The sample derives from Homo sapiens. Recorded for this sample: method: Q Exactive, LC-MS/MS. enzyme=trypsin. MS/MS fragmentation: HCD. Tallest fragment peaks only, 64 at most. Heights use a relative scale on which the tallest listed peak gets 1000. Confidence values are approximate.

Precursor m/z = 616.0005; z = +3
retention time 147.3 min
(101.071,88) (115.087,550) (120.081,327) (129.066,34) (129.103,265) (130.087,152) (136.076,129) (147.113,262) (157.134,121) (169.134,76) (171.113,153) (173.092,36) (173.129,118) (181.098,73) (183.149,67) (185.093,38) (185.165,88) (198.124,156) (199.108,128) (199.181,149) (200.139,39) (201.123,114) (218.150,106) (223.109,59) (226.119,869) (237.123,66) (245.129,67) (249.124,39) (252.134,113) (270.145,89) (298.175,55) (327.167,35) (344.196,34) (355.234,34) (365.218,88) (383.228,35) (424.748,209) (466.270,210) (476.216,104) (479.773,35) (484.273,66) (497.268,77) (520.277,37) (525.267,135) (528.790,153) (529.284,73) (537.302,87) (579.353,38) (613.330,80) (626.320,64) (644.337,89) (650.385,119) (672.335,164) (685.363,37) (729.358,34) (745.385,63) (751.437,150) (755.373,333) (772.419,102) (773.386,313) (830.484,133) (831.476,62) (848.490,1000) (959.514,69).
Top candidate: FPSSGPVTPQPTALTFAK [secure]
Formula: C86H132N20O25
Explained intensity: 76%
From protein: Lipid droplet-regulating VLDL assembly factor AUP1 (AUP1, Q9Y679)
Taxon: Homo sapiens
Measured neutral mass: 1844.980 Da
Fragment assignments:
mz,ion
848.490,y8
226.119,int PQ
755.373,b8-H2O
120.081,Imm-F
773.386,b8
129.103,y1-H2O
147.113,y1
466.270,y4
424.748,y8²⁺
672.335,b7
198.124,int PQ-CO
171.113,int TP-CO
528.790,y10-NH3²⁺
130.087,y1-NH3
751.437,y7
525.267,int PSSGPV
830.484,y8-H2O
199.108,int TP
650.385,y6
201.123,y2-NH3
252.134,int PTA-H2O
218.150,y2
476.216,b5
270.145,int PTA
644.337,a7
101.071,Imm-Q
365.218,y3
537.302,y10²⁺
181.098,int TP-H2O
959.514,y9-NH3
245.129,b2
745.385,a8
298.175,int PVT
249.124,int TF
200.139,y2-H2O
185.093,int PS
579.353,y5
173.092,int TA
327.167,int TPQ
383.228,int PTAL
479.773,y9-H2O²⁺